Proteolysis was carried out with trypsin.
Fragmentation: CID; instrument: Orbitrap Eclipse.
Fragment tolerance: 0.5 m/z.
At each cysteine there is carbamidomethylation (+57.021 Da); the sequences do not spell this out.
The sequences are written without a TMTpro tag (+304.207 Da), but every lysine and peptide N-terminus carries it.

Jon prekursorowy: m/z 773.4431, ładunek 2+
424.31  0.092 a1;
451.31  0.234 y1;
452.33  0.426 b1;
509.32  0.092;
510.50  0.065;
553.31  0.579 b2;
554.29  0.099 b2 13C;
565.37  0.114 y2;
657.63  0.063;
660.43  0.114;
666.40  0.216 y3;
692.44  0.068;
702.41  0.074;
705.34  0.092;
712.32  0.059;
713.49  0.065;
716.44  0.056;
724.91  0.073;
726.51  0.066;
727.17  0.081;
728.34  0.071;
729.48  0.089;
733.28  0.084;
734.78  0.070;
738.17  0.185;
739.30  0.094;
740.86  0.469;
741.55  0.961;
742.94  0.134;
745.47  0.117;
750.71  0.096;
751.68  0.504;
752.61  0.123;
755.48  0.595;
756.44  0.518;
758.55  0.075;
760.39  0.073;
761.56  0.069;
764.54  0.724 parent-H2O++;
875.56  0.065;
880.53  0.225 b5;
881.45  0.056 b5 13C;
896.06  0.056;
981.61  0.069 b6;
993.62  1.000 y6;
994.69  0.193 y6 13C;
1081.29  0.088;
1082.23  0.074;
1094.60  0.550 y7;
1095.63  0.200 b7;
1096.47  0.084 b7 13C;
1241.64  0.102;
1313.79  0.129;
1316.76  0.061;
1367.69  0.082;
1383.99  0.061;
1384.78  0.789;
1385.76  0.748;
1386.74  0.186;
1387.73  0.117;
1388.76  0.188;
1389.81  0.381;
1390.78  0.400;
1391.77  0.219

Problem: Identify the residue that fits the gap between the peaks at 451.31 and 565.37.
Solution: Taking the difference yields 114.06, in agreement with asparagine (N), residue mass 114.04.

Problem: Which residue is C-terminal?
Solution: Lysine [K].

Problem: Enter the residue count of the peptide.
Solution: 8 residues.

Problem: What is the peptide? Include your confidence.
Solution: FTPTETNK - near certain, 99%